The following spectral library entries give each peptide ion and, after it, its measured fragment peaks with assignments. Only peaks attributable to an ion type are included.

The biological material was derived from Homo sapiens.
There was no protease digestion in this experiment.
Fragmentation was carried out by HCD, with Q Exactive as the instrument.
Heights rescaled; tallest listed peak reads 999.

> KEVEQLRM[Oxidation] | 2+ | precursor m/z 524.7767
84.045 156 imm(E-H2O)
84.081 999 imm(K-NH3)
86.097 445 imm(L/I)
101.071 83 imm(Q)
101.108 96 a1
102.055 162 imm(E)
166.053 205 y1
240.134 329 b2-H2O
241.116 94 b2-NH3
258.144 101 b2
357.216 80 b3
492.777 741 precursor-CH4SO++
515.766 313 precursor-H2O++
516.266 470 precursor-NH3++
563.296 117 y4
628.343 74 y5-CH4SO
692.338 214 y5
727.410 182 y6-CH4SO
773.398 109 y6-H2O
791.408 439 y6
856.451 195 y7-CH4SO
902.432 68 y7-H2O
920.449 328 y7
P(correct): 0.99

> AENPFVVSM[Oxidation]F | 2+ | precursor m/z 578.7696
84.045 151 imm(E-H2O)
87.056 281 imm(N)
102.055 198 imm(E)
120.081 999 imm(F)
166.086 487 y1
173.092 487 a2
201.087 685 b2
249.124 183 y2-CH4SO
313.122 543 y2
315.130 315 b3
334.143 108 internal-VSM[Oxidation]
336.155 167 y3-CH4SO
344.197 460 internal-PFV
359.171 150 internal-NPF
400.154 680 y3
412.182 98 b4
443.265 215 internal-PFVV
458.240 170 internal-NPFV
499.225 248 y4
559.249 147 b5
641.292 231 b6-NH3
658.318 262 b6
842.411 134 y7
P(correct): 0.98

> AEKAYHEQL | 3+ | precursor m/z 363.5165
84.045 222 imm(E-H2O)
84.081 131 imm(K-NH3)
86.097 999 imm(L/I)
101.071 134 imm(Q)
102.055 195 imm(E)
110.071 87 imm(H)
132.102 178 y1
136.076 34 imm(Y)
173.092 293 a2
201.087 155 b2
243.134 42 y2-NH3
267.109 26 internal-HE
301.129 58 internal-YH
350.674 91 b6++
395.167 29 internal-HEQ
406.190 23 b7-H2O++
415.195 155 b7++
436.218 41 y7-NH3++
470.220 77 b8-H2O++
470.716 82 b8-NH3++
479.224 126 b8++
500.261 43 internal-KAYH
500.743 27 y8-NH3++
700.345 63 b6
743.334 41 y6-NH3
829.387 68 b7
P(correct): 0.90

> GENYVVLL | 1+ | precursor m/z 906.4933
72.081 270 imm(V)
86.097 469 imm(L/I)
87.056 132 imm(N)
136.076 139 imm(Y)
187.071 158 b2
245.186 181 y2
301.114 699 b3
362.207 99 internal-YVV
377.182 682 internal-NYV
407.156 88 internal-ENY
436.182 696 a4
464.177 921 b4
476.250 241 internal-NYVV
535.250 587 a5
545.231 119 b5-H2O
546.219 648 b5-NH3
563.246 999 b5
634.319 259 a6
644.301 127 b6-H2O
645.287 442 b6-NH3
662.313 691 b6
747.401 124 a7
757.386 108 b7-H2O
758.375 205 b7-NH3
775.397 310 b7
P(correct): 0.99